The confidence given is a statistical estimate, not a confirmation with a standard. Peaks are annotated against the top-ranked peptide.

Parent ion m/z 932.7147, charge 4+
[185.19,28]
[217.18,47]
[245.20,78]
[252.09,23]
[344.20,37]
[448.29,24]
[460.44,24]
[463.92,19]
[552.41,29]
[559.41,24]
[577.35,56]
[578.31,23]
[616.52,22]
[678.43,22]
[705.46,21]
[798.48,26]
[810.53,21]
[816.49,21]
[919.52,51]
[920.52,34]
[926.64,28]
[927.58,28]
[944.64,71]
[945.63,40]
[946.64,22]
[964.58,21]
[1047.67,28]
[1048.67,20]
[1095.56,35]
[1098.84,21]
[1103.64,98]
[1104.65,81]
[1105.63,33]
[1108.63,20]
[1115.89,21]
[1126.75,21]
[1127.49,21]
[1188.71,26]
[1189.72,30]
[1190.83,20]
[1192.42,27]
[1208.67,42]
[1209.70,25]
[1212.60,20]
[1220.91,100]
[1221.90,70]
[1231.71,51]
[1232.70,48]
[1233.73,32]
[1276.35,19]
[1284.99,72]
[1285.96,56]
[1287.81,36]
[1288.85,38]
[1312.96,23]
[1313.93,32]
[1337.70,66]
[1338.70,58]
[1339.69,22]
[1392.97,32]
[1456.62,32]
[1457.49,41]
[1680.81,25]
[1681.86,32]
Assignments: 1220.91 y21 2+ | 1103.64 y9 | 1104.65 y9 isotope | 944.64 b9 | 577.35 y4 | 919.52 y7 | 1232.70 y10 | 945.63 b9 isotope | 1287.81 b12 | 920.52 y7 isotope | 1233.73 y10 isotope | 1392.97 y24 2+ | 552.41 y9 2+ | 926.64 b9-H2O | 1192.42 b22 2+ | 1188.71 b11 | 460.44 y7 2+ | 559.41 b5-NH3 or y4-H2O | 578.31 y4 isotope | 1126.75 b21 2+ | 1115.89 y19 2+
Leading candidate: KIGYNPATVPFVPISGWHGDN(deam)MLEPSPNMPWFK
Conf.: 55%
Also possible: KIGYNPATVPFVPISGWHGDNMLEPSPNMPWFK with an M+1 precursor 25%; something else 20%
The 1 Da shift has two readings: isotope or deamidation.

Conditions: Sample species: Homo sapiens. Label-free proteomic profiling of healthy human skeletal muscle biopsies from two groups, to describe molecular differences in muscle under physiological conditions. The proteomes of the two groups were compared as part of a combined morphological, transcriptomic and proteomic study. Sample conditions: material: skeletal muscle biopsy; clinical group: healthy (no neuromuscular disorder); extract: whole tissue protein lysate, tryptic digest. The peptides result from digestion with trypsin. Fragment spectra were generated by HCD and measured on Orbitrap Fusion Lumos. Fragment masses are of low resolution, good to about 0.5 m/z.